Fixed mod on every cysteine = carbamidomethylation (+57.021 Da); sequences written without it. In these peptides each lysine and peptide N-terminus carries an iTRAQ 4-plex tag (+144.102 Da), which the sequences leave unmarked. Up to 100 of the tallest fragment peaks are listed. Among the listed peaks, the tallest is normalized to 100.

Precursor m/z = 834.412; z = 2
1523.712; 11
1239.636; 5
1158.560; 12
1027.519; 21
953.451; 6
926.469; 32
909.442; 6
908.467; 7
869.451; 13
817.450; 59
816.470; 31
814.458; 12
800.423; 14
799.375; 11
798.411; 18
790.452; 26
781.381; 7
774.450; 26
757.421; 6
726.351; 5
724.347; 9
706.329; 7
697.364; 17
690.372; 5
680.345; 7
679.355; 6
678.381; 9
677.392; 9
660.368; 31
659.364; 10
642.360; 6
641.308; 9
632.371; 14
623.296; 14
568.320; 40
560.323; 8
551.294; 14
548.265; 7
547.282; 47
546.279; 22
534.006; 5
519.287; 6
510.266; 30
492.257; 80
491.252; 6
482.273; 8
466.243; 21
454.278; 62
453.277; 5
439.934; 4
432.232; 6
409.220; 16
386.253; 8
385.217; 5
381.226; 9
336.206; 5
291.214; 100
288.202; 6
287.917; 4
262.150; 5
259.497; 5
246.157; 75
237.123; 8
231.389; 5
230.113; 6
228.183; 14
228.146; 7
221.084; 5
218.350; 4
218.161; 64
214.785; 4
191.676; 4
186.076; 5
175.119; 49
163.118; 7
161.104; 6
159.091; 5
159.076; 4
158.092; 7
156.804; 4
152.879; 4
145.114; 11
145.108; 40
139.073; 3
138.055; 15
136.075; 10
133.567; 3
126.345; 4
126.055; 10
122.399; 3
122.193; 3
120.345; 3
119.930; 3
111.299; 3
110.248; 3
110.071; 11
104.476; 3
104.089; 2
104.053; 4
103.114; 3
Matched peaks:
m/z 291.214: y1
m/z 454.278: y2
m/z 568.320: y3
m/z 697.364: y4
m/z 798.411: y5
m/z 869.451: y6
m/z 926.469: y7
m/z 1027.519: y8
m/z 1158.560: y9
m/z 246.157: b1
m/z 409.220: b2
m/z 510.266: b3
m/z 641.308: b4
m/z 799.375: b6
m/z 551.294: y3-NH3
m/z 679.355: y4-H2O
m/z 908.467: y7-H2O
m/z 909.442: y7-NH3
m/z 492.257: b3-H2O
m/z 623.296: b4-H2O
m/z 724.347: b5-H2O
m/z 953.451: b8-H2O
m/z 218.161: a1
m/z 381.226: a2
m/z 482.273: a3
m/z 159.076: TG internal
m/z 230.113: TGA internal
m/z 104.053: immonium M
m/z 136.075: immonium Y
m/z 145.108: whole tag
Hits:
- TYTMTGATENYK	99%
Modifications: only the fixed ones
Formula: C67[13C]6H114N16[15N]2O24S
Theoretical neutral mass: 1666.8116 Da
Bonds covered: 11 of 11
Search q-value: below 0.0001
Protein match: Kinesin-like protein KIF9 (Kif9, Q9WV04)
Measured neutral mass: 1666.809 Da

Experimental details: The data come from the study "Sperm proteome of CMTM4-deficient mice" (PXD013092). Derived from Mus musculus. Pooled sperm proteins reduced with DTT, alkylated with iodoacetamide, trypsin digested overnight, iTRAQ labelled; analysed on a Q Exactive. Sample details: material: sperm; itraq mix: Cmtm4 knockout and wild type. Proteolysis was carried out with trypsin. Mass spectrometer used: Q Exactive.